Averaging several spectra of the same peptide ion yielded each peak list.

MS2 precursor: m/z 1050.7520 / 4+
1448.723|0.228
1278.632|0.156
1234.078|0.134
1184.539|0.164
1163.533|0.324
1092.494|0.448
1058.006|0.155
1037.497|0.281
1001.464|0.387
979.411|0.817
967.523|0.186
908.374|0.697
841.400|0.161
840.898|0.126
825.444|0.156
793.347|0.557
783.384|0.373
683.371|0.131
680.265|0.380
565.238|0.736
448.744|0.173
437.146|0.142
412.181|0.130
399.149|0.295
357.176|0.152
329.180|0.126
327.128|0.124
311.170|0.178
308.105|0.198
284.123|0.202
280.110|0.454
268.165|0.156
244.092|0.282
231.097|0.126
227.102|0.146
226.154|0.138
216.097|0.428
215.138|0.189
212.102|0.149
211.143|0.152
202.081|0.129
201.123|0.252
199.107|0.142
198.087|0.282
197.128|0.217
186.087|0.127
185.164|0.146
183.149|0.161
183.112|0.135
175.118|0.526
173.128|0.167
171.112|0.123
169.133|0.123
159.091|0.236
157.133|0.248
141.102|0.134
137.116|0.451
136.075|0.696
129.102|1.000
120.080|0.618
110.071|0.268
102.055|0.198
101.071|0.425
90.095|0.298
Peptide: C[+57.0215]FENDNIIHVSGKVNPADDIEVINTELALADLDTC[+57.0215]ER
Assignment confidence: strong
Next best: none found
PTMs: carbamidomethylation on C1 and carbamidomethylation on C35; Intensity explained: 42%
Annotated peaks:
ion	m/z
y1+	175.118
y4+	565.238
y5+	680.265
y6+	793.347
y7+	908.374
y8+	979.411
y9+	1092.494
y10+	1163.533
b2+	308.105
b3+	437.146
b21++	1184.539
b22++	1234.078
a2+	280.110
PAD internal	284.123
VNP internal	311.170
INT internal	329.180
PADD internal	399.149
imm. E	102.055
imm. H	110.071
imm. F	120.080

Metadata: Sample source (organism): Escherichia coli. Ions fragmented via HCD.